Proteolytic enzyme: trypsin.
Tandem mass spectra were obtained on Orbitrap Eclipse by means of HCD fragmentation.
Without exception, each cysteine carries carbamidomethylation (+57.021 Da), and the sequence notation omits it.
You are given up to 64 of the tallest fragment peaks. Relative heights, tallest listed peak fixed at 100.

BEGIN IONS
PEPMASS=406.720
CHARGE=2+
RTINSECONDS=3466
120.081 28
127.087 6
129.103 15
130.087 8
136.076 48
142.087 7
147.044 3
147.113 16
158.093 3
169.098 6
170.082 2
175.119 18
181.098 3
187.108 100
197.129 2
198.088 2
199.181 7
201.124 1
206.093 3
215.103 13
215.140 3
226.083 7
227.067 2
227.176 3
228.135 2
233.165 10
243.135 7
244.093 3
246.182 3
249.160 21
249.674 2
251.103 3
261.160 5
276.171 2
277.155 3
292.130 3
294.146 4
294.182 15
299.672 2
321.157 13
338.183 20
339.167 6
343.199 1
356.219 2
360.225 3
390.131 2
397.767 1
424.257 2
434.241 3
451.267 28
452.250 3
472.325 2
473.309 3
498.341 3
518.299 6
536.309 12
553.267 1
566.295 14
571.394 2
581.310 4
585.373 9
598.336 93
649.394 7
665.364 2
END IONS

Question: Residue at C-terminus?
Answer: It is lysine (K).

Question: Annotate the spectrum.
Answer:
* 147.113 = y1 +K
* 665.364 = y6
* 261.160 = b2 +FL
* 129.103 = y1-H2O
* 130.087 = y1-NH3
* 233.165 = a2
* 120.081 = imm(F)
* 136.076 = imm(Y)

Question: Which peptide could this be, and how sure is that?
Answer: FLYAGNK (prob. 85%)

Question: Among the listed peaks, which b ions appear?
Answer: b2.